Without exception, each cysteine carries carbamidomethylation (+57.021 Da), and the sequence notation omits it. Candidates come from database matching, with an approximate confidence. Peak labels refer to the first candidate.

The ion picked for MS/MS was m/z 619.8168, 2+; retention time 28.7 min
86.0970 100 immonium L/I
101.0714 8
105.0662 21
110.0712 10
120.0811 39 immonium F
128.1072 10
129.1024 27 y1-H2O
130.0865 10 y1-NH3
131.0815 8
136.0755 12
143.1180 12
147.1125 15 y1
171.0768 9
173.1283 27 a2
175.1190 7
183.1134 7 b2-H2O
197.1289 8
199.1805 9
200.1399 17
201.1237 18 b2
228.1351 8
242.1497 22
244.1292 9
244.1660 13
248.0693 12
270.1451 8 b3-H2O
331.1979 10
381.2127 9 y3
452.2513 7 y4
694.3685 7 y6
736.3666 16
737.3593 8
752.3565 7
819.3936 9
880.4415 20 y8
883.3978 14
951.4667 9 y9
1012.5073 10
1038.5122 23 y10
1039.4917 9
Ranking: {"VTSAGEELASFK": "secure, 99%"}
Chemical formula: C54H87N13O20; Theoretical neutral mass: 1237.6190 Da; Precursor error: +0.0 ppm; Intensity explained: 54%; Bonds covered: 7 of 11; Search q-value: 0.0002; Protein match: Pyridine nucleotide-disulfide oxidoreductase (ANACAC_02732, B0MGL4); Location: 374-385

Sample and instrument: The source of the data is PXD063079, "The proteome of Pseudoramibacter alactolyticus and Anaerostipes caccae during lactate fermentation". The study covers Anaerostipes caccae and Pseudoramibacter alactolyticus. The protein sample was treated with trypsin for digestion. The fragmentation method was HCD, and the measurements were made on Q Exactive.